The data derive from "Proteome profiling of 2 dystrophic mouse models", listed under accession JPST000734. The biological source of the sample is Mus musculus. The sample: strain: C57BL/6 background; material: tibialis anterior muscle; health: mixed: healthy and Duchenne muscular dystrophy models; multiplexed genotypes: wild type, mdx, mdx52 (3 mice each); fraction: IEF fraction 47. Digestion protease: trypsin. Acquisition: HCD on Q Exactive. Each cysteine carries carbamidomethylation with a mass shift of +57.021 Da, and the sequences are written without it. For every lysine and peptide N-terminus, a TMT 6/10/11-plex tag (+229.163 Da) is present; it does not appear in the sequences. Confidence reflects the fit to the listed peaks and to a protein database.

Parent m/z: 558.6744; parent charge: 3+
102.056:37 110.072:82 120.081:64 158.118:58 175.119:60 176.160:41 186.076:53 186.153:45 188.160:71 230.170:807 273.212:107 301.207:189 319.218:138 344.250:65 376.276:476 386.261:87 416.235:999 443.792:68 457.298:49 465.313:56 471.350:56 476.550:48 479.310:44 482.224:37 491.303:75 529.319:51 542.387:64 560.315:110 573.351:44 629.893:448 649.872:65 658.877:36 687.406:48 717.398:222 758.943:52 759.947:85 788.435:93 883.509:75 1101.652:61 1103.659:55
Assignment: ADIKAPEDK
Reliability: 99%
Modified residues: only the fixed ones; Elemental formula: C66[13C]12H131N14[15N]3O22; Calculated mass: 1672.9968 Da; Precursor mass error: +2.7 ppm; Share of listed intensity explained: 73%; Protein match: ATP synthase F(1) complex subunit gamma, mitochondrial (Atp5f1c, Q91VR2); Residues: 80-88; Organism: Mus musculus; Observed mass: 1673.001 Da; Residues whose order the peaks leave open: P6-E7
Labelled peaks:
y1 376.276
y2 491.303
y4 717.398
y5 788.435
y6++ 573.351
y7++ 629.893
y8++ 687.406
b1 301.207
b2 416.235
b3 529.319
b4++ 443.792
b5++ 479.310
b8++ 649.872
a1 273.212
int IK 471.350
int IKA 542.387
imm. E 102.056
intact tag 230.170